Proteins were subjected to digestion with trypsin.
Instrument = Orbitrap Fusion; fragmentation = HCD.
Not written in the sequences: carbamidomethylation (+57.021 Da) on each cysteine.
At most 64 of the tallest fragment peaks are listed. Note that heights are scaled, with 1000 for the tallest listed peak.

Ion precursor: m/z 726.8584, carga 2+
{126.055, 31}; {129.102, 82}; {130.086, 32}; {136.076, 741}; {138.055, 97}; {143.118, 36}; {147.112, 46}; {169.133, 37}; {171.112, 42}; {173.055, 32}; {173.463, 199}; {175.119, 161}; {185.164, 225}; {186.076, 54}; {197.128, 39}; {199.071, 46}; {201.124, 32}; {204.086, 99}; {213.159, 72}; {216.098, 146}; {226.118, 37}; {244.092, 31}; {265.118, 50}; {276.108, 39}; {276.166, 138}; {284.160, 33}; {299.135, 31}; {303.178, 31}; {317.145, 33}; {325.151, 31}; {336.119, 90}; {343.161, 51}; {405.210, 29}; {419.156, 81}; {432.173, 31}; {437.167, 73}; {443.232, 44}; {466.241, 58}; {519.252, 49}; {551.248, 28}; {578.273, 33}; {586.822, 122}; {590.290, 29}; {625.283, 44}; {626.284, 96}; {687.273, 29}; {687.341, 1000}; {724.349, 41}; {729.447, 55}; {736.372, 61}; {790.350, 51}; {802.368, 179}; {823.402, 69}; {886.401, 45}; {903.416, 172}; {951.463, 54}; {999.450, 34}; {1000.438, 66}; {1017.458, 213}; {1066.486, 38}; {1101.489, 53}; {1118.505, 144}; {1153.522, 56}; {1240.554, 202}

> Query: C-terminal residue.
Arginine (R)

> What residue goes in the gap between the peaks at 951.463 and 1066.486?
Between the peaks lies a gap of 115.023, matching aspartate (D), for which the residue mass is 115.027.

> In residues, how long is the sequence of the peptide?
It contains 13 residues.

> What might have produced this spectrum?
  VISSDQSGNVYQR | 99%

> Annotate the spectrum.
136.076 Imm-Y, 175.119 y1, 185.164 a2, 213.159 b2, 303.178 y2, 466.241 y3, 736.372 y6, 823.402 y7, 951.463 y8, 1066.486 y9, 1153.522 y10, 1240.554 y11